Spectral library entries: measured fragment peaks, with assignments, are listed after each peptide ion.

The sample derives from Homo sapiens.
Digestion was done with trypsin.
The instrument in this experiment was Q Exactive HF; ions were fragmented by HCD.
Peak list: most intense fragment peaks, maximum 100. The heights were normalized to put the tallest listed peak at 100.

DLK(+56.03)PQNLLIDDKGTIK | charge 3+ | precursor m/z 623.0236
BEGIN PEAKS
129.102 [20] <y1-18>
130.086 [5] <y1-17>
136.076 [9]
140.107 [100]
141.984 [3]
143.118 [4]
147.113 [9] <y1>
154.087 [5]
157.134 [9]
169.134 [5]
175.119 [15]
176.315 [3]
183.149 [4]
185.165 [11]
187.144 [4]
198.124 [5]
199.180 [4]
201.124 [36] <a2>
215.139 [5]
225.621 [3]
226.119 [19]
229.119 [9] <b2>
240.098 [3]
242.153 [3]
243.108 [3]
244.168 [4]
251.153 [3]
272.170 [7]
282.182 [6]
283.127 [4]
298.212 [5]
303.255 [20]
323.141 [7]
325.193 [4]
328.230 [3]
340.161 [24] <PQN internal>
395.231 [5] <b3-18>
413.240 [38] <b3>
418.269 [6] <y4>
436.216 [5]
453.247 [10] <PQNL internal>
483.284 [6]
483.784 [9]
484.286 [20]
546.360 [9] <y5>
546.988 [5] <y14^3>
547.354 [3]
550.326 [4]
553.349 [5]
564.853 [3]
566.329 [9] <PQNLL internal>
616.336 [11]
630.308 [4]
634.895 [5]
637.364 [10]
661.386 [12] <y6>
670.879 [5] <y12-17^2>
671.396 [5]
679.401 [9]
685.333 [4]
688.895 [5]
710.395 [6]
715.402 [6]
715.917 [4]
716.411 [9]
719.414 [5]
727.916 [60] <y13^2>
728.050 [3]
743.398 [10]
747.443 [6]
759.435 [17]
776.410 [22] <y7>
777.427 [6]
802.442 [4]
803.413 [5]
819.975 [15] <y14^2>
829.497 [7]
830.490 [7]
834.401 [6]
847.446 [4]
865.470 [5] <b7>
868.978 [8]
889.501 [36] <y8>
947.484 [15]
967.563 [6]
1002.586 [30] <y9>
1024.515 [4]
1031.565 [4]
1034.531 [8]
1115.659 [6] <y10>
1211.714 [5] <y11-18>
1213.718 [4]
1229.711 [20] <y11>
1857.046 [4]
END PEAKS
Certainty: 90%